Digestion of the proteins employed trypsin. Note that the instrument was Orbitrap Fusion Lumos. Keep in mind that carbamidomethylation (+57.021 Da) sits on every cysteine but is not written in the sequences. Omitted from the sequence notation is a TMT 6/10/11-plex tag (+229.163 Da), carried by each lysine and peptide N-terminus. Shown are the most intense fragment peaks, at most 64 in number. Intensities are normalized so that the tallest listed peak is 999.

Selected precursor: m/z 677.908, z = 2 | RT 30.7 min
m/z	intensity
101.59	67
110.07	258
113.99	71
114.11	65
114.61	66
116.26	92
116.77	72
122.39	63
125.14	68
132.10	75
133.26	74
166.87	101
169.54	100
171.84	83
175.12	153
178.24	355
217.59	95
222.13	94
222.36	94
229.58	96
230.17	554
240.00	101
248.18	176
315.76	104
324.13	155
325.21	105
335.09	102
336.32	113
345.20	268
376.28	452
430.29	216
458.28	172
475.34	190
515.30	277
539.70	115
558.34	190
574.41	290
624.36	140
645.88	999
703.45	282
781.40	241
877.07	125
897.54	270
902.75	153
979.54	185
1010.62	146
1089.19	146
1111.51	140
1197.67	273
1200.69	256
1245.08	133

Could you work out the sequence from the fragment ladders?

Precursor m/z 677.908 at 2+ works out to 1353.801 Da neutral mass.

y series, C-terminal end first, starting from the mass of water plus a proton (19.018):
y1 376.28: +357.26 = K(+229.16)
y2 475.34: +99.06 = V
y3 574.41: +99.07 = V
y4 703.45: +129.04 = E
y6 897.54: +194.09 = possibly G + H, or P + P (order not shown)
y7 1010.62: +113.08 = L/I
Mass difference, last y ion to MH+: 344.19 = D with the terminal +229.16

b ladder, starting at 1.007 for a proton, read from the N-terminus:
b1 345.20: +344.19 = D with the terminal +229.16
b2 458.28: +113.08 = L/I
b3 515.30: +57.02 = G
b5 781.40: +266.10 = possibly E + H (order not shown)
b7 979.54: +198.14 = a gap consistent with V + V
Delta (MH+ - H2O - last b): 357.26 = K(+229.16)

Given the precursor mass, the b ion at 515.30 and the y ion at 703.45 break bonds that are 137.07 apart: H

With a calculated mass of 1353.802 Da, DIGHEVVK is the matched peptide. These steps cannot tell L from I.

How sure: confident, 99%
Explained peaks: 110.07 -> imm. H | 230.17 -> whole tag | 324.13 -> int GHE | 345.20 -> b1 | 376.28 -> y1 | 430.29 -> a2 | 458.28 -> b2 | 475.34 -> y2 | 515.30 -> b3 | 574.41 -> y3 | 703.45 -> y4 | 781.40 -> b5 | 897.54 -> y6 | 979.54 -> b7 | 1010.62 -> y7